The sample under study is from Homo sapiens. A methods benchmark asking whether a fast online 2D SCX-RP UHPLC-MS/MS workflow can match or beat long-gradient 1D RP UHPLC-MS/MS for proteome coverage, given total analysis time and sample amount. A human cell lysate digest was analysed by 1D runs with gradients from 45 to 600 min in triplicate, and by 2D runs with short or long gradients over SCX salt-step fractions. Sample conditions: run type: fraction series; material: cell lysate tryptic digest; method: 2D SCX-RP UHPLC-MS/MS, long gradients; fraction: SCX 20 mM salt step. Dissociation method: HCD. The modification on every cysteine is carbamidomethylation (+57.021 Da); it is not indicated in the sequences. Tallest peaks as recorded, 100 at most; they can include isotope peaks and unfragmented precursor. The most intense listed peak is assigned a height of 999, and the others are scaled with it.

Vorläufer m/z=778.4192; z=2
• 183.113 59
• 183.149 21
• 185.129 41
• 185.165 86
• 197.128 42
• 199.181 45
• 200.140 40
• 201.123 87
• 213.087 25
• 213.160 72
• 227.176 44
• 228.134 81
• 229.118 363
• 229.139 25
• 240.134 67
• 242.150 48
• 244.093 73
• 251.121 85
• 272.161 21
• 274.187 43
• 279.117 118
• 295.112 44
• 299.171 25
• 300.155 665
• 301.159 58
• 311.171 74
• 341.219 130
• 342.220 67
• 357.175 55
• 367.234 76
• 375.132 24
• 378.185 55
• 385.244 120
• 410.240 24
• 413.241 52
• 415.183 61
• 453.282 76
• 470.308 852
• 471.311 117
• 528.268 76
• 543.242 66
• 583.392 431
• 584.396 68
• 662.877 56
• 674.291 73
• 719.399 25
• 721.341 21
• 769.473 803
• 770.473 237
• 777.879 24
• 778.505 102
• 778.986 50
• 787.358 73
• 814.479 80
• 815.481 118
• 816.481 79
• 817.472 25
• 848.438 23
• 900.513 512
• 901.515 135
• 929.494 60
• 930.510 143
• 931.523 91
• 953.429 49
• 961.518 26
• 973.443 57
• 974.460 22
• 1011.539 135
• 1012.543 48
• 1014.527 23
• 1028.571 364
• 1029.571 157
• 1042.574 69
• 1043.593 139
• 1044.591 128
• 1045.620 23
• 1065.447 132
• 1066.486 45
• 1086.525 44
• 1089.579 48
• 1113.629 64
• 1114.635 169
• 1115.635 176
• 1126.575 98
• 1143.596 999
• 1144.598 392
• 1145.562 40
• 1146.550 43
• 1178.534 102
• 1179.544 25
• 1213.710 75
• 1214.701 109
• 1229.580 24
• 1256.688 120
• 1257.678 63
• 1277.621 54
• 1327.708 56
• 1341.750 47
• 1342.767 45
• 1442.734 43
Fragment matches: 274.19 -> y2 +VR; 470.31 -> y4 +PV; 583.39 -> y5 +L; 769.47 -> y6 +W; 900.51 -> y7 +M; 1028.57 -> y8 +Q; 1143.60 -> y9 +D; 1256.69 -> y10 +I; 1327.71 -> y11 +A; 1442.73 -> y12 +D; 229.12 -> b2 +LD; 300.16 -> b3 +A; 413.24 -> b4 +I; 528.27 -> b5 +D; 787.36 -> b7 +QM; 973.44 -> b8 +W; 1086.53 -> b9 +L; 453.28 -> y4-NH3; 1011.54 -> y8-NH3; 1126.58 -> y9-NH3; 201.12 -> a2; 272.16 -> a3; 385.24 -> a4; 185.13 -> internal AI; 197.13 -> internal PV; 244.09 -> internal DQ; 357.18 -> internal IDQ; 375.13 -> internal DQM; 415.18 -> internal DAID; 301.16 -> b3 iso1; 471.31 -> y4 iso1; 584.40 -> y5 iso1; 770.47 -> y6 iso1; 901.52 -> y7 iso1; 1012.54 -> y8-NH3 iso1; 1029.57 -> y8 iso1; 1144.60 -> y9 iso1
Possible sequences: {"LDAIDQMWLPVVR": "near certain"}
Modifications: none
Theoretical neutral mass: 1554.8228 Da
Mass error: +0.7 ppm
Matched intensity: 65%
Order not shown by the fragments: P10-V11, V12-R13